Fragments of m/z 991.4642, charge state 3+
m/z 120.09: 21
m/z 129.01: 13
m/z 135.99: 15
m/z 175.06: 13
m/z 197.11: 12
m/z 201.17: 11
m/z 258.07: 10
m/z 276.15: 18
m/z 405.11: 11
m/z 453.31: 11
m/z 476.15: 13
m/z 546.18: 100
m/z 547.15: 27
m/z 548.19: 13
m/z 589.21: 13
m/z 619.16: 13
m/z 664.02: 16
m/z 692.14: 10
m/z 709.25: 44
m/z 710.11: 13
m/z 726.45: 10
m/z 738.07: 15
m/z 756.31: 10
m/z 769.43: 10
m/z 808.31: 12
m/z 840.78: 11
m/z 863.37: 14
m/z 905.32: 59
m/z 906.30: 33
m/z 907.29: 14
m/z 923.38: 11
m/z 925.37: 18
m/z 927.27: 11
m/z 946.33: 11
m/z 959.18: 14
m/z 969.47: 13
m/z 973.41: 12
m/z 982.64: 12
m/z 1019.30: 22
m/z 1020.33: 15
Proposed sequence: FQEAINC(cam)YTQAIALDNTNPVYPC(cam)NR, firm, 99%
PTMs: carbamidomethylation on C7 and carbamidomethylation on C23; Molecular formula: C128H194N36O42S2; Theoretical neutral mass: 2971.3593 Da; Precursor mass error: +3.9 ppm; Share of listed intensity explained: 67%; Source protein: SGTA homodimerisation domain-containing protein (A0A913X5A6); Protein positions: 105-129; Protein's organism: Exaiptasia diaphana; Residues whose order the peaks leave open: F1-Q2, N6-C7, Y8-T9, Q10-A13, L14-T17, P22-N24
Annotation:
120.09 → Imm-F
135.99 → Imm-Y
175.06 → y1
258.07 → b2-H2O
276.15 → b2
405.11 → b3
453.31 → y7²⁺
476.15 → b4
546.18 → y4
547.15 → y4 iso1
589.21 → b5
709.25 → y5
710.11 → y5 iso1
756.31 → b13²⁺
808.31 → y6
863.37 → b7
905.32 → y7
906.30 → y7 iso1
923.38 → y16²⁺
1019.30 → y8
1020.33 → y8 iso1

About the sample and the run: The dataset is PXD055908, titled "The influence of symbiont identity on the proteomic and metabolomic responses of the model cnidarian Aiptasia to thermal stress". The sample analysed here came from Exaiptasia diaphana. Experimental condition: material: host tissue fraction (symbionts removed). The digest was prepared with trypsin. The mass spectrometer used was Orbitrap Fusion Lumos, with HCD as the fragmentation method. Fragment m/z values are accurate only to about 0.5.